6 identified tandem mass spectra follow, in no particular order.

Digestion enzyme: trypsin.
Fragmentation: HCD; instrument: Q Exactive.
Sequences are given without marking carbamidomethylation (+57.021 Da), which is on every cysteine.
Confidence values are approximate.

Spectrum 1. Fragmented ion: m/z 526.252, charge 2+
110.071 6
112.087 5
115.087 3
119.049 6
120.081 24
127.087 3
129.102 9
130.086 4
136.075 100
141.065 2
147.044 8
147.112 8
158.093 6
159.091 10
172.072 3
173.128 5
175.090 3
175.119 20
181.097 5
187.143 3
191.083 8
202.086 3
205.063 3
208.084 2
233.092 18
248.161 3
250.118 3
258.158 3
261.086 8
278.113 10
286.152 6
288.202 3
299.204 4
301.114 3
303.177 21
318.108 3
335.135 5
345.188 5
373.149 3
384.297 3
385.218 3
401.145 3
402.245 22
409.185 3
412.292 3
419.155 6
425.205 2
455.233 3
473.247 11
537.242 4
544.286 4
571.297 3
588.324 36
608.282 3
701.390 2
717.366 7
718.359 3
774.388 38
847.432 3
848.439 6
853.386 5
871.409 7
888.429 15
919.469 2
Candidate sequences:
* YNGEWVGAR (confident)
Labelled peaks: {"112.09": "immonium R-NH3", "136.08": "immonium Y", "158.09": "y1-NH3", "159.09": "immonium W", "172.07": "NG internal", "175.12": "y1", "250.12": "a2", "261.09": "b2-NH3", "278.11": "b2", "286.15": "y3-NH3", "301.11": "NGE internal", "303.18": "y3", "318.11": "b3-NH3", "335.14": "b3", "373.15": "GEW internal", "385.22": "y4-NH3", "402.25": "y4", "571.30": "y5-NH3", "588.32": "y5", "717.37": "y6", "774.39": "y7", "871.41": "y8-NH3", "888.43": "y8"}

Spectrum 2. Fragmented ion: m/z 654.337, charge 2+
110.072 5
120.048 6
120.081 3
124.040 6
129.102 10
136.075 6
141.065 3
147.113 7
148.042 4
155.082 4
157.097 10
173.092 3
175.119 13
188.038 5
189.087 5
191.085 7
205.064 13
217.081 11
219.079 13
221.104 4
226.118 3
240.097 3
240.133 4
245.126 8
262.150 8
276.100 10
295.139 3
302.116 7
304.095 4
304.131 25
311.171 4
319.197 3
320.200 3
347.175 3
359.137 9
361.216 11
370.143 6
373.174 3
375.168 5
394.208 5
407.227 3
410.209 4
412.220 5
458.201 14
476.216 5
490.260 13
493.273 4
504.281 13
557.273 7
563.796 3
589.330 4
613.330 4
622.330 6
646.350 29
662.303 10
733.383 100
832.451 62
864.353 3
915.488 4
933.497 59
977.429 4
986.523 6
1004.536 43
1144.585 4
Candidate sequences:
* VGM(+15.99)ATVSGVEVSR (confident)
Labelled peaks: {"129.10": "a2", "155.08": "AT-H2O internal", "157.10": "b2", "173.09": "AT internal", "175.12": "y1", "191.09": "M(+15.99)A-CO internal", "205.06": "GM(+15.99) internal", "219.08": "M(+15.99)A internal", "240.13": "b3-CH4SO", "245.13": "y2-NH3", "262.15": "y2", "276.10": "GM(+15.99)A internal", "304.13": "b3", "311.17": "b4-CH4SO", "347.18": "a4", "361.22": "y3", "375.17": "b4", "412.22": "b5-CH4SO", "458.20": "b5-H2O", "476.22": "b5", "490.26": "y4", "557.27": "b6-H2O", "589.33": "y5", "622.33": "parent-CH4SO²⁺", "646.35": "y6", "733.38": "y7", "832.45": "y8", "915.49": "y9-H2O", "933.50": "y9", "986.52": "y10-H2O", "1004.54": "y10", "1144.59": "y12-CH4SO"}

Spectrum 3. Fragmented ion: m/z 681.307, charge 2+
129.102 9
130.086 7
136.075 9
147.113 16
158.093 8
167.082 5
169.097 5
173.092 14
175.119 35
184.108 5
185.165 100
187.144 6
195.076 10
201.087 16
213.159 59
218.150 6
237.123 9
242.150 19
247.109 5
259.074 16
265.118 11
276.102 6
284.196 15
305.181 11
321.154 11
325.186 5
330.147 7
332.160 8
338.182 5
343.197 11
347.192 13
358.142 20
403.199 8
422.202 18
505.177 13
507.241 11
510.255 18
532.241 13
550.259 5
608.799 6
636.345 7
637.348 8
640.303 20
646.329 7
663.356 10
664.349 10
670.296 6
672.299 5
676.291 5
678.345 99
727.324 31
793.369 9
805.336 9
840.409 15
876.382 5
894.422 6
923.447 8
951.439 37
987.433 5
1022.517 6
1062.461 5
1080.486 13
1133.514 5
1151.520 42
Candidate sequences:
* QM(+15.99)VM(+15.99)IGYSDSAK (confident)
Labelled peaks: {"129.10": "y1-H2O", "130.09": "y1-NH3", "136.08": "immonium Y", "147.11": "y1", "218.15": "y2", "259.07": "b2-NH3", "276.10": "b2", "305.18": "y3", "358.14": "b3-NH3", "505.18": "b4-NH3", "507.24": "y5", "670.30": "y6", "672.30": "parent-H2O²⁺", "727.32": "y7", "840.41": "y8", "923.45": "y9-CH4SO", "987.43": "y9", "1022.52": "y10-CH4SO"}

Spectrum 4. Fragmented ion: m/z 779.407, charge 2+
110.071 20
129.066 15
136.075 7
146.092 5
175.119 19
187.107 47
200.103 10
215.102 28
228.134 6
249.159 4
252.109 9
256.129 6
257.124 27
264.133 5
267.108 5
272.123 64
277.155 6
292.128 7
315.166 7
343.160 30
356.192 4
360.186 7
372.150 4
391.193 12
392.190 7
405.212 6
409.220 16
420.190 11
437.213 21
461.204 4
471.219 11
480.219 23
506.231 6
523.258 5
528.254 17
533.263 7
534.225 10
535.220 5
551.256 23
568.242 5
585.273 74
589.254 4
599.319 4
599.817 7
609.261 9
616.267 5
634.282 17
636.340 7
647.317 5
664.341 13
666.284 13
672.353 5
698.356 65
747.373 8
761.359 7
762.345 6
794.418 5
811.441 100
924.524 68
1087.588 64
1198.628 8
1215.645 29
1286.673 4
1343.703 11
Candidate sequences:
* DVGAQYIIIGHSER (confident)
Labelled peaks: {"110.07": "immonium H", "129.07": "GA internal", "136.08": "immonium Y", "175.12": "y1", "187.11": "a2", "200.10": "AQ internal", "215.10": "b2", "228.13": "VGA internal", "249.16": "YI-CO internal", "257.12": "GAQ internal", "264.13": "QY-CO internal", "272.12": "b3", "277.16": "YI internal", "292.13": "QY internal", "315.17": "a4", "343.16": "b4", "356.19": "VGAQ internal", "391.19": "y3", "405.21": "QYI internal", "420.19": "GAQY internal", "471.22": "b5", "528.25": "y4", "568.24": "y5-NH3", "585.27": "y5", "599.32": "y10-H2O²⁺", "599.82": "y10-NH3²⁺", "616.27": "b6-H2O", "634.28": "b6", "672.35": "y12²⁺", "698.36": "y6", "747.37": "b7", "794.42": "y7-NH3", "811.44": "y7", "924.52": "y8", "1087.59": "y9", "1198.63": "y10-NH3", "1215.65": "y10", "1286.67": "y11", "1343.70": "y12"}

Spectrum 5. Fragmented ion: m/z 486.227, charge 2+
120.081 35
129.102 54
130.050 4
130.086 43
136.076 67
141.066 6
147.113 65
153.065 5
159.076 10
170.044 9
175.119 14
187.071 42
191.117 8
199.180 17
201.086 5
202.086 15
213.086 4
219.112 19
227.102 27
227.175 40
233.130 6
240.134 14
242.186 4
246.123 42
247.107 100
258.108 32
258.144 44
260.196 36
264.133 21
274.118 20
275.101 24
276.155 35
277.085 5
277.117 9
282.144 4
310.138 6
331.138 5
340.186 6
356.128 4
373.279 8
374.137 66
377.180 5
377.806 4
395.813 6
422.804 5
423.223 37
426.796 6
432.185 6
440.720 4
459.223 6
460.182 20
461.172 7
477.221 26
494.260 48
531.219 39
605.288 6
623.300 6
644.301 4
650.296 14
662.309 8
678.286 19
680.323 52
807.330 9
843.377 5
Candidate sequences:
* QYGEAFEK (confident)
Labelled peaks: {"120.08": "immonium F", "129.10": "y1-H2O", "130.09": "y1-NH3", "136.08": "immonium Y", "147.11": "y1", "159.08": "GE-CO internal", "187.07": "GE internal", "191.12": "AF-CO internal", "201.09": "EA internal", "219.11": "AF internal", "258.11": "GEA internal", "258.14": "y2-H2O", "264.13": "a2", "274.12": "b2-H2O", "275.10": "b2-NH3", "276.16": "y2", "277.12": "FE internal", "331.14": "b3-H2O", "423.22": "y3", "460.18": "b4-H2O", "477.22": "parent-H2O²⁺", "494.26": "y4", "531.22": "b5-H2O", "605.29": "y5-H2O", "623.30": "y5", "662.31": "y6-H2O", "678.29": "b6-H2O", "680.32": "y6", "807.33": "b7-H2O"}

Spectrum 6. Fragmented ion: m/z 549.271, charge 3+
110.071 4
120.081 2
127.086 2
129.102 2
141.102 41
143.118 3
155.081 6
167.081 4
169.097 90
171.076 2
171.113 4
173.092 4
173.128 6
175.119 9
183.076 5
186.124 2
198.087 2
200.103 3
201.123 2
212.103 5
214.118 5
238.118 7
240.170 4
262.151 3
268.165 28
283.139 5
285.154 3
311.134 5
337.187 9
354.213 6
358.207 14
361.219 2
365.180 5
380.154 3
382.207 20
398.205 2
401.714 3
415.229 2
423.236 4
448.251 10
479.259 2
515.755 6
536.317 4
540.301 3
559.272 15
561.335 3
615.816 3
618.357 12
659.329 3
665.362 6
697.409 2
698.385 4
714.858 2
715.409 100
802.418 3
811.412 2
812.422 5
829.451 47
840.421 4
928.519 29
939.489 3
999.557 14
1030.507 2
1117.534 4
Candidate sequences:
* EAQSLSGGNHEITFR (probable)
Labelled peaks: {"110.07": "immonium H", "120.08": "immonium F", "173.09": "a2", "175.12": "y1", "183.08": "b2-H2O", "311.13": "b3-H2O", "401.71": "y6²⁺", "423.24": "y3", "515.76": "y9²⁺", "536.32": "y4", "559.27": "y10²⁺", "615.82": "y11²⁺", "659.33": "y12²⁺", "665.36": "y5", "802.42": "y6", "1030.51": "y9", "1117.53": "y10"}